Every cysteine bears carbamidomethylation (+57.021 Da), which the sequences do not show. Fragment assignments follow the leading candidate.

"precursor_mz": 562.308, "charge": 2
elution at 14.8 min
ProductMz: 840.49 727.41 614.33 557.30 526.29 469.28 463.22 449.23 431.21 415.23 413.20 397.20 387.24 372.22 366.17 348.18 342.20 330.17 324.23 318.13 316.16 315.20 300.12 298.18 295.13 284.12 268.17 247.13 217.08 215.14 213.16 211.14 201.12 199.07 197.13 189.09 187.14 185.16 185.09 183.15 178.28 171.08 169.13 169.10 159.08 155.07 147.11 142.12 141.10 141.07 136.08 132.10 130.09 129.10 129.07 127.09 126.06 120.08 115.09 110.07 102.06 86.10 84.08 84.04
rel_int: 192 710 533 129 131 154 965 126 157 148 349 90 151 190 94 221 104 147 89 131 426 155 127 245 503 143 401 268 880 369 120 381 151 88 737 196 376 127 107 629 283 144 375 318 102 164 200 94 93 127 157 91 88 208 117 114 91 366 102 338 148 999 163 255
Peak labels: 84.04 = imm(Q-NH3) | 84.08 = imm(K-NH3) | 86.10 = imm(L/I) | 129.10 = y1-H2O | 130.09 = y1-NH3 | 147.11 = y1 | 159.08 = a2 | 201.12 = y2-NH3 | 284.12 = b3 | 298.18 = y3-NH3 | 315.20 = y3 | 324.23 = PLL internal | 372.22 = y4 | 397.20 = b4 | 469.28 = y10^2 | 557.30 = y6 | 614.33 = y7 | 727.41 = y8 | 840.49 = y9
Candidate peptides:
- ADPLLGGQGPAK (confident)
Bonds covered: 8 of 11
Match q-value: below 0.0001
Observed mass: 1122.601 Da
Residues the ladder does not order: A1-D2, G7-Q8, P10-A11

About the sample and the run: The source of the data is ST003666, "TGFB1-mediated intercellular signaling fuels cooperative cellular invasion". The origin of the sample is Homo sapiens. Conditioned media from leader and follower cultures; label-free LC-MS/MS proteomics on Orbitrap Fusion Lumos, searched against human UniProtKB/Swiss-Prot. Sample conditions: material: conditioned medium; strain: leader subpopulation. For digestion, trypsin was used. Recorded with HCD fragmentation (instrument: Thermo Orbitrap Fusion Lumos Tribrid).